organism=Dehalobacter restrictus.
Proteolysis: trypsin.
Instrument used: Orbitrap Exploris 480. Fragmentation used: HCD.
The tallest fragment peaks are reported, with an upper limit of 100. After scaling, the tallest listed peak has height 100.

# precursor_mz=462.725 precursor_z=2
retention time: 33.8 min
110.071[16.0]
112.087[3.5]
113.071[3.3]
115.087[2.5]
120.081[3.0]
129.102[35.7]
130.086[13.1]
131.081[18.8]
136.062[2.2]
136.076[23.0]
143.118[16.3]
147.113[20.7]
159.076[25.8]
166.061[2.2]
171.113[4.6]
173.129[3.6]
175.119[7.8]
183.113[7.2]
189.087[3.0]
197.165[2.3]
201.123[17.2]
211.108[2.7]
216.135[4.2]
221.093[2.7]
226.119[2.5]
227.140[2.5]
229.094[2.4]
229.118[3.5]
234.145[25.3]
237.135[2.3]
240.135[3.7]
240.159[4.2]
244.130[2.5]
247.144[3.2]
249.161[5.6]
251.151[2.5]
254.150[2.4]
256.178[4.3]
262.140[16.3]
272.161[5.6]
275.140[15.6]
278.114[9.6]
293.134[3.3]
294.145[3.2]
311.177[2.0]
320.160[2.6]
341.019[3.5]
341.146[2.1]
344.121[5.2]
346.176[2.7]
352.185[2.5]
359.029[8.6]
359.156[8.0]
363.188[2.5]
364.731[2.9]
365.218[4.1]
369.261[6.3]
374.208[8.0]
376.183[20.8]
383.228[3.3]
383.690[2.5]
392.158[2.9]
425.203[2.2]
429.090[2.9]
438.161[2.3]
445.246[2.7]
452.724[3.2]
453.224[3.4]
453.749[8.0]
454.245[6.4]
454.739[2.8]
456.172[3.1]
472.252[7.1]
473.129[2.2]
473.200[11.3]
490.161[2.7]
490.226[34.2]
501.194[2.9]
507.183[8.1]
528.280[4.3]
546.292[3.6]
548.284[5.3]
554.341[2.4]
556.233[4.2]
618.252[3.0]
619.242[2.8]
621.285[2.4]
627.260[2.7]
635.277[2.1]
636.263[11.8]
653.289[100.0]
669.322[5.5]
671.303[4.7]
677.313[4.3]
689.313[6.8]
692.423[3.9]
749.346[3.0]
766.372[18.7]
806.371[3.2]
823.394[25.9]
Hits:
- TGIYNNDK (0.99)
Modifications: none | Share of listed intensity explained: 58% | Cleavages seen: 7 of 7 | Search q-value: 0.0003 | Taxon: Dehalobacter restrictus | Neutral mass: 923.435 Da
Matched peaks: y1-18 at 129.102; y1-17 at 130.086; a2 at 131.081; imm. Y at 136.076; GI-28 internal at 143.118; y1 at 147.113; b2 at 159.076; GI internal at 171.113; NN internal at 229.094; y2-18 at 244.130; b3-18 at 254.150; y2 at 262.140; b3 at 272.161; YN internal at 278.114; NND internal at 344.121; y3-17 at 359.156; y3 at 376.183; y6^2+ at 383.690; YNN internal at 392.158; y4-17 at 473.200; y4 at 490.226; YNND internal at 507.183; y5-18 at 635.277; y5-17 at 636.263; y5 at 653.289; y6-17 at 749.346; y6 at 766.372; y7-17 at 806.371; y7 at 823.394